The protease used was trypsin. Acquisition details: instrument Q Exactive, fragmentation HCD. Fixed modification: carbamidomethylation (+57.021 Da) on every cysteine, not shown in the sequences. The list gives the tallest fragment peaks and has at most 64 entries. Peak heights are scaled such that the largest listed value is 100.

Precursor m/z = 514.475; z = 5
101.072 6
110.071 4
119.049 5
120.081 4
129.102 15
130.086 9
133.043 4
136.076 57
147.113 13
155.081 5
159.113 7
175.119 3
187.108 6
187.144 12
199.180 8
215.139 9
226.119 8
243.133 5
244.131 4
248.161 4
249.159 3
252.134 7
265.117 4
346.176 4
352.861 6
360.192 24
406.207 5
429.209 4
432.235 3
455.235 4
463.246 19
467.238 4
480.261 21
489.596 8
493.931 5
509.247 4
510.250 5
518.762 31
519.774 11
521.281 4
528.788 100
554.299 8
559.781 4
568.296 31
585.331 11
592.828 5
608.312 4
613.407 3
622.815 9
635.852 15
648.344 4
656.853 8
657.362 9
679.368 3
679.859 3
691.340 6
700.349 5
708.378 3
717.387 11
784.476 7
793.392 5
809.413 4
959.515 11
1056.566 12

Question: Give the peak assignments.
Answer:
147.113  y1 +K
248.161  y2 +T
959.515  y8
480.261  y8++
1056.566  y9 +P
528.788  y9++
352.861  y9+++
585.331  y10++ +L
635.852  y11++ +T
717.387  y12++ +Y
554.299  y14+++ +QV
244.131  b2 +DK
429.209  b4 +GQ
406.207  b7++ +PRE
518.762  b9++ +PQ
346.176  b9+++
568.296  b10++ +V
700.349  b12++ +YT
467.238  b12+++
129.102  y1-H2O
130.086  y1-NH3
708.378  y12-H2O++
226.119  b2-H2O
793.392  b7-H2O
510.250  b9-NH3++
559.781  b10-NH3++
691.340  b12-H2O++
187.144  internal TL-CO
215.139  internal TL
243.133  internal EL
265.117  internal YT
608.312  internal PREPQ
101.072  imm. Q
136.076  imm. Y

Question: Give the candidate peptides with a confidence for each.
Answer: DKGQPREPQVYTLPPSREELTK (99%)

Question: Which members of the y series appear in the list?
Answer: y1, y2, y8, y9, y10, y11, y12 and y14.

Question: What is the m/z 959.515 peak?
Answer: Peak at m/z 959.515, assigned y8: the last 8 residues (PSREELTK), charge 1+.

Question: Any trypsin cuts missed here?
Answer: 3 (after K2, R6 and R17).